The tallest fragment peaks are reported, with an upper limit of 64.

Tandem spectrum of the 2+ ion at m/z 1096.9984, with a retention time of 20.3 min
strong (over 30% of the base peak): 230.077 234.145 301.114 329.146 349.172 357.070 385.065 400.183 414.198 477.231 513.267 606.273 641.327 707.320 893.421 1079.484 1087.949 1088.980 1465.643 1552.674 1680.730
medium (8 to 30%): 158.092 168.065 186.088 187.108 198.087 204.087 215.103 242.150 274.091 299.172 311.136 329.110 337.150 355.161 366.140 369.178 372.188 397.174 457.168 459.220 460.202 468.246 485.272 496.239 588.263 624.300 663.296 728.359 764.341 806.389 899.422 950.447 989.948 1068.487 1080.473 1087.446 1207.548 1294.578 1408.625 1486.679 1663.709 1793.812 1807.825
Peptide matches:
1) VDNALQSGNSQE[Carbamidomethyl]SVTEQDSK | 0.75
2) none of these | 0.25
Peak annotations: 234.145 -> y2 +SK, 349.172 -> y3 +D, 477.231 -> y4 +Q, 606.273 -> y5 +E, 707.320 -> y6 +T, 806.389 -> y7 +V, 893.421 -> y8 +S, 1079.484 -> y9 +E[Carbamidomethyl], 1207.548 -> y10 +Q, 1294.578 -> y11 +S, 1408.625 -> y12 +N, 1465.643 -> y13 +G, 1552.674 -> y14 +S, 1680.730 -> y15 +Q, 1793.812 -> y16 +L, 989.948 -> y18 2+ +NA, 215.103 -> b2 +VD, 329.146 -> b3 +N, 400.183 -> b4 +A, 513.267 -> b5 +L, 641.327 -> b6 +Q, 728.359 -> b7 +S, 899.422 -> b9 +GN, 1486.679 -> b14, 459.220 -> y4-H2O, 460.202 -> y4-NH3, 588.263 -> y5-H2O, 1663.709 -> y15-NH3, 311.136 -> b3-H2O, 496.239 -> b5-NH3, 624.300 -> b6-NH3, 187.108 -> a2, 372.188 -> a4, 485.272 -> a5, 158.092 -> int. NA-CO, 186.088 -> int. NA, 230.077 -> int. DN, 242.150 -> int. LQ, 299.172 -> int. NAL, 301.114 -> int. DNA, 414.198 -> int. DNAL

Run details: The sample: material: plasma. Proteolytic enzyme: trypsin. The experiment used HCD for fragmentation.